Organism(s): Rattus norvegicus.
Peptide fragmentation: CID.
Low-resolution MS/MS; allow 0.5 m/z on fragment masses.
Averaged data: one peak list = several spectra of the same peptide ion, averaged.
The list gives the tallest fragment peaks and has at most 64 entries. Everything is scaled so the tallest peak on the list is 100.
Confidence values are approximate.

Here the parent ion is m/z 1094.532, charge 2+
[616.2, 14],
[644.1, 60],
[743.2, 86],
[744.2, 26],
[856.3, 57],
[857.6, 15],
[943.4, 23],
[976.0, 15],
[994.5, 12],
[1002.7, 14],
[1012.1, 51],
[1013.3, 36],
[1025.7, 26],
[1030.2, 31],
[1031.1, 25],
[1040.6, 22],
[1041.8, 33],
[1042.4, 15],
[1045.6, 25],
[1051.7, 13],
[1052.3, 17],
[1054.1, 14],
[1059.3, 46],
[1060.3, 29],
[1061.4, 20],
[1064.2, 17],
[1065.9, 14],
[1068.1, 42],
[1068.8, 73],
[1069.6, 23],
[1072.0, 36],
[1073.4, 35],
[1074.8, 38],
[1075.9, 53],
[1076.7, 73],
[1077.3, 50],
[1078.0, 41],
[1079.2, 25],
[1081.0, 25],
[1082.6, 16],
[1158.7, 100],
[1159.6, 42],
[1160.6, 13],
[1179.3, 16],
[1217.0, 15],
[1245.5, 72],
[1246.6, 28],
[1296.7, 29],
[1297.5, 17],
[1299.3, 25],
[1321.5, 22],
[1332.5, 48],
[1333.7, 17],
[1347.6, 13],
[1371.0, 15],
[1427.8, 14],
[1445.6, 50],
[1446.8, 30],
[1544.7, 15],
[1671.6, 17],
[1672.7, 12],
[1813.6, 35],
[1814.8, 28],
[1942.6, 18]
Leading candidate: C(pyrocam)LC(cam)NLVLSSPTAQMLAAEAR (confidence 0.99)
Taxon: Rattus norvegicus
Peak labels: 616.2 [a5], 644.1 [b5], 743.2 [b6], 856.3 [b7], 943.4 [b8], 1030.2 [b9], 1031.1 [b9 M+1], 1061.4 [y10], 1245.5 [y12], 1246.6 [y12 M+1], 1332.5 [y13], 1333.7 [y13 M+1], 1445.6 [y14], 1544.7 [y15], 1671.6 [b15], 1672.7 [b15 M+1], 1813.6 [b17]